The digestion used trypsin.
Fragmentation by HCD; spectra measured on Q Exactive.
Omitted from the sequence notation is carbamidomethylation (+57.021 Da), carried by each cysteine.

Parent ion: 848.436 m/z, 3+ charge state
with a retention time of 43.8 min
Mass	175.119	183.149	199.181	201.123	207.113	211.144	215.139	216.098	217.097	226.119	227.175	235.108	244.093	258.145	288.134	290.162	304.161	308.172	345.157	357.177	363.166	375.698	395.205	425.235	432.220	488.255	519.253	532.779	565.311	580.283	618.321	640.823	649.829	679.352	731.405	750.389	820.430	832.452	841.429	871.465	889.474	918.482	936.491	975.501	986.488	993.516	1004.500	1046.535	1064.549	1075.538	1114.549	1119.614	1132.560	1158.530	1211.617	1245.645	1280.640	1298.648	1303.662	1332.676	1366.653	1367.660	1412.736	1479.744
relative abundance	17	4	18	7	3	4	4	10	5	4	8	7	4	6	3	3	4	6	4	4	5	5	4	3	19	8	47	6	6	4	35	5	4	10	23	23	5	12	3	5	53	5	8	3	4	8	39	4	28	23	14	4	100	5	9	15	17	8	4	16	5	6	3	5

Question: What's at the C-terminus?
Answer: Arginine (R).

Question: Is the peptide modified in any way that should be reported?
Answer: The answer is no.

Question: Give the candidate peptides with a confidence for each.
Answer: GIHSGLNAVSGAFSIGADGTLVSGAER, confident

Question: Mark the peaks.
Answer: 175.119 y_1 +R, 304.161 y_2 +E, 432.220 y_4 +GA, 519.253 y_5 +S, 618.321 y_6 +V, 731.405 y_7 +L, 832.452 y_8 +T, 889.474 y_9 +G, 1004.500 y_10 +D, 1075.538 y_11 +A, 1132.560 y_12 +G, 1245.645 y_13 +I, 1332.676 y_14 +S, 1479.744 y_15 +F, 1046.535 y_22 2+, 308.172 b_3 +GIH, 395.205 b_4 +S, 565.311 b_6 +GL, 679.352 b_7 +N, 750.389 b_8 +A, 375.698 b_8 2+, 425.235 b_9 2+ +V, 936.491 b_10 +S, 993.516 b_11 +G, 1064.549 b_12 +A, 532.779 b_12 2+, 1211.617 b_13 +F, 1298.648 b_14 +S, 649.829 b_14 2+, 871.465 y_9-H2O, 986.488 y_10-H2O, 1114.549 y_12-H2O, 290.162 b_3-H2O, 918.482 b_10-H2O, 975.501 b_11-H2O, 488.255 b_11-H2O 2+, 1280.640 b_14-H2O, 640.823 b_14-H2O 2+, 201.123 int. SI, 207.113 int. FS-CO, 215.139 int. TL, 216.098 int. SGA, 217.097 int. FS-H2O, 235.108 int. FS, 244.093 int. GAD, 258.145 int. SGL, 357.177 int. IGAD, 363.166 int. SGAF

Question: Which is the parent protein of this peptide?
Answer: TldD/PmbA family (COPRO5265_1275, B5Y9Y1, Coprothermobacter proteolyticus), residues 358 to 384.

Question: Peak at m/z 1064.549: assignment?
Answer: The identity of the m/z 1064.549 peak is b_12: the first 12 residues (GIHSGLNAVSGA), charge 1+.

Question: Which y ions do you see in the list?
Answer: y1, y2, y4, y5, y6, y7, y8, y9, y10, y11, y12, y13, y14, y15 and y22.